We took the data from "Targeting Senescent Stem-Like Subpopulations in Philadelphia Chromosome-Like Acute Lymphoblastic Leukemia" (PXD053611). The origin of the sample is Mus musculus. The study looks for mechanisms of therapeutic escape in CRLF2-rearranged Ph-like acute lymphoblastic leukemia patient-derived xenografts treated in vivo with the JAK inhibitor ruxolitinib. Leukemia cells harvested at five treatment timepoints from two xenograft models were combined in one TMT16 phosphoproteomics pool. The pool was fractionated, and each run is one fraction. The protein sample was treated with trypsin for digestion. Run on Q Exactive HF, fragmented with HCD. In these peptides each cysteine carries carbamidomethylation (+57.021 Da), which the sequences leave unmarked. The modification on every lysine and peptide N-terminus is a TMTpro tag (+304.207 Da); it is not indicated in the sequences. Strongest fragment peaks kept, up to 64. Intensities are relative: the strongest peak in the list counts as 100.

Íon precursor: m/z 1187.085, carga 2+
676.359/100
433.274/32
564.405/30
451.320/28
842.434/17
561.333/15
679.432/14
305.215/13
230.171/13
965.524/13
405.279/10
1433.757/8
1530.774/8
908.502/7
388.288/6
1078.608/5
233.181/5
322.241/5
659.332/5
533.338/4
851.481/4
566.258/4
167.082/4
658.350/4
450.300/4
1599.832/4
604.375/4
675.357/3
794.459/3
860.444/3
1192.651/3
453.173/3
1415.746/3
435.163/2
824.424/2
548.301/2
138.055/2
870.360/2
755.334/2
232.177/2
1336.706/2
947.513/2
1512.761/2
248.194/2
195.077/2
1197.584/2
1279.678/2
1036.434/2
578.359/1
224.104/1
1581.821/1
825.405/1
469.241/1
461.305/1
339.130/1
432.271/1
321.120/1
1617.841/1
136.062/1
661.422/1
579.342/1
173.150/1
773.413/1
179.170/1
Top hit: QQDPS(+79.97)PGSNLGGGDDLK
Reliability: secure, 99%
Bond coverage: 16 of 16
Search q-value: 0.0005
Protein match: Core-binding factor subunit beta (Cbfb, Q08024)
Stretches of unproven order: none
Assigned peaks:
- b3, 676.359
- b1, 433.274
- y2, 564.405
- y1, 451.320
- b5-98, 842.434
- b2, 561.333
- y3, 679.432
- intact tag, 305.215
- y7, 965.524
- a1, 405.279
- y12, 1433.757
- y6, 908.502
- y8, 1078.608
- b3-17, 659.332
- a2, 533.338
- y5, 851.481
- b3-18, 658.350
- y14-98, 1599.832
- y4, 794.459
- y9, 1192.651
- y12-18, 1415.746
- y11, 1336.706
- y7-18, 947.513
- b9-98, 1197.584
- y10, 1279.678
- int(PGSNL), 469.241
- y3-18, 661.422
- b4, 773.413